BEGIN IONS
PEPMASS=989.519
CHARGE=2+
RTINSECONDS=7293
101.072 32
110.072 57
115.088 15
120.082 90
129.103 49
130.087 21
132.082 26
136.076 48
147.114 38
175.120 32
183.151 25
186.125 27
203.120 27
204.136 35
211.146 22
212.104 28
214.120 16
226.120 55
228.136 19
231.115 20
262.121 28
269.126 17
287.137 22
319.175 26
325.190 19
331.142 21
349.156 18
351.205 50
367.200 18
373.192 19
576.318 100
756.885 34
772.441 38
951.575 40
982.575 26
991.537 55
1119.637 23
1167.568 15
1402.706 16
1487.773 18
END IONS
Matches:
1) FNSYFTVHPLPVPQFGK (prob. 99%)
Chemical formula: C97H136N22O23 | Calculated monoisotopic mass: 1977.0149 Da | Share of listed intensity explained: 65% | Backbone bonds with an ion: 9 of 16 | Order not fixed by the main ion series: F1-N2, Y4-V7, P9-L10, P11-V12, P13-Q14
Assignments:
- y1, 147.114
- y2, 204.136
- y3, 351.205
- y5, 576.318
- y7, 772.441
- y9, 982.575
- y10, 1119.637
- b2, 262.121
- b3, 349.156
- y1-H2O, 129.103
- y1-NH3, 130.087
- y2-H2O, 186.125
- b3-H2O, 331.142
- int. PL-CO, 183.151
- int. PL, 211.146
- int. PQ, 226.120
- int. VPQ, 325.190
- int. PQF, 373.192
- immonium Q, 101.072
- immonium H, 110.072
- immonium F, 120.082
- immonium Y, 136.076

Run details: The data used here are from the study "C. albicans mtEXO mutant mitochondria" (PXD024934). The sample was obtained from Candida albicans. Sample conditions: material: isolated mitochondria; extract: FASP trypsin digest. Peptides were produced with trypsin as the protease. The peptide ions were fragmented by HCD; the mass spectrometer was LTQ Orbitrap Elite.